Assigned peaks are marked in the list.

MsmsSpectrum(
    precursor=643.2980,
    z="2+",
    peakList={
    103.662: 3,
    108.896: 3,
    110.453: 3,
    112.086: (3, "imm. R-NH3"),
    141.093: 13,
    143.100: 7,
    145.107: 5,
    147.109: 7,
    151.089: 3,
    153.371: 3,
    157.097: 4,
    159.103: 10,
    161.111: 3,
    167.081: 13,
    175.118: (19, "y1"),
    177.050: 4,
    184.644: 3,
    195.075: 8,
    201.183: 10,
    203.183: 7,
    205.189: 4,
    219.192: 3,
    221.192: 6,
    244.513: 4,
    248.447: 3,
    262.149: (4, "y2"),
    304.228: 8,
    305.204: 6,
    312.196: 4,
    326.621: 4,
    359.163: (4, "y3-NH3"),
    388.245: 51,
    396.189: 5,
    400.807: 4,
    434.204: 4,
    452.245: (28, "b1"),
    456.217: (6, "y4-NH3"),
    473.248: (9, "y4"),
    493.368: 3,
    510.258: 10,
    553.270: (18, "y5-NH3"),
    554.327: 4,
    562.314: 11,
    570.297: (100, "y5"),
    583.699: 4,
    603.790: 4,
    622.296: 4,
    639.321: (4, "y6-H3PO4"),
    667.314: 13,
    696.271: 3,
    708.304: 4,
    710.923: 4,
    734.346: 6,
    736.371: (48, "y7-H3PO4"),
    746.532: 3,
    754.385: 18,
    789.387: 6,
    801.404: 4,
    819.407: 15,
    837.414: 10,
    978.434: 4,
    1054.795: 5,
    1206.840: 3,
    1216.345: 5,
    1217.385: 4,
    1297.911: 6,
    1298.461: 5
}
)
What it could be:
#1 [iTRAQ8plex]-M[Oxidation]PS[Phospho]PPNSR, probability 99%
Formula: C43[13C]7H85N15[15N]O19PS; Error: -2.0 ppm; Matched intensity: 39%; Source protein: Type III pantothenate kinase (PHATRDRAFT_50570, B7GEI7); Protein positions: 545-552; Protein's organism: Phaeodactylum tricornutum; Neutral mass: 1284.581 Da

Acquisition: Organism(s): Phaeodactylum tricornutum. Sample conditions: material: cells. Enzyme used for proteolysis: trypsin. For these measurements the instrument was LTQ Orbitrap Velos.